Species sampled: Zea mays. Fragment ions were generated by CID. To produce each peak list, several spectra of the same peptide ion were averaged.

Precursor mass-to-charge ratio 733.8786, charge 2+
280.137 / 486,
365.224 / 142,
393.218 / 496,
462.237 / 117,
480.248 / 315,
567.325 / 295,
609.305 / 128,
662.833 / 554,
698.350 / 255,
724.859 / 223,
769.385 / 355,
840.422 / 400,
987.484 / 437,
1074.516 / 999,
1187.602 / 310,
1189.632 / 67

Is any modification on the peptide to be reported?
No reportable modification.

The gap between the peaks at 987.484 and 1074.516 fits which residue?
gap=87.032; residue=serine (S); residue mass=87.032

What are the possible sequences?
AAHLSFASDAHALR
Confidence in the match: very high, 99%
Also possible: none in contention

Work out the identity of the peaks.
  280.137 b3
  365.224 a4
  393.218 b4
  462.237 b5-H2O
  480.248 b5
  567.325 y5
  609.305 b6-H2O
  662.833 y12^2
  698.350 b7
  724.859 parent-H2O^2
  769.385 y7
  840.422 y8
  987.484 y9
  1074.516 y10
  1187.602 y11

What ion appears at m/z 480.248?
You are looking at b5 at m/z 480.248, which corresponds to the first 5 residues (AAHLS), charge 1+.

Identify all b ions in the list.
b3, b4, b5 and b7.